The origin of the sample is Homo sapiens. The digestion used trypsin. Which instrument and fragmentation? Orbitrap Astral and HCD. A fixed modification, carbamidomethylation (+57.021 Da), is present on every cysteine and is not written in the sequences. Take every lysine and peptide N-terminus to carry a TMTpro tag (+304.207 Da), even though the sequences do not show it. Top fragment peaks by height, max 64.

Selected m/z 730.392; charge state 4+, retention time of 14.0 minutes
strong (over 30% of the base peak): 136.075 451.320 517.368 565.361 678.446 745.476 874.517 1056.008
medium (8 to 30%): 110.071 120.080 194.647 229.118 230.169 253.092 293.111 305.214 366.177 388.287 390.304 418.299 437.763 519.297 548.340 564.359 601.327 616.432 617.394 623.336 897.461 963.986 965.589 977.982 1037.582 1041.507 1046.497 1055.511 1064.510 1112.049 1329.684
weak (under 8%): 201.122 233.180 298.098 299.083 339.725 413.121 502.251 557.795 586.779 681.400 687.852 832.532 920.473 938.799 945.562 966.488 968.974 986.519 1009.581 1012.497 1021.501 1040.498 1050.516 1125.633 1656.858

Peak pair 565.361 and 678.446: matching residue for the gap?
The step is 113.085; leucine or isoleucine (L/I) has residue mass 113.084 and matches it.

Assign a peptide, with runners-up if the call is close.
  LVVEEYYEVLDHCSSILNK, 99%

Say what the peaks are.
136.08	imm Y
565.36	y(2)
451.32	y(1)
874.52	b(5)
517.37	b(2)
678.45	y(3)
745.48	b(4)
1056.01	b(15)-H2O++ isotope
418.30	b(1)
616.43	b(3)
110.07	imm H
305.21	intact tag
1037.58	b(6)
1055.51	b(15)-H2O++
1064.51	b(15)++
1112.05	b(16)-H2O++
897.46	b(12)++
229.12	internal VE
548.34	y(2)-NH3
1329.68	b(8)
965.59	y(6)
390.30	a(1)
253.09	internal DH
293.11	internal EY
366.18	internal LDH
623.34	y(8)-NH3++
1009.58	a(6)
298.10	internal HC
339.73	y(3)++
201.12	internal SI
1125.63	y(7)
413.12	internal DHC
1656.86	b(11)

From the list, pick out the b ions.
b1, b2, b3, b4, b5, b6, b8, b11, b12 and b15.

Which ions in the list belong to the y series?
y1, y2, y3, y6 and y7.

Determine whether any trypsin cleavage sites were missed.
No missed sites.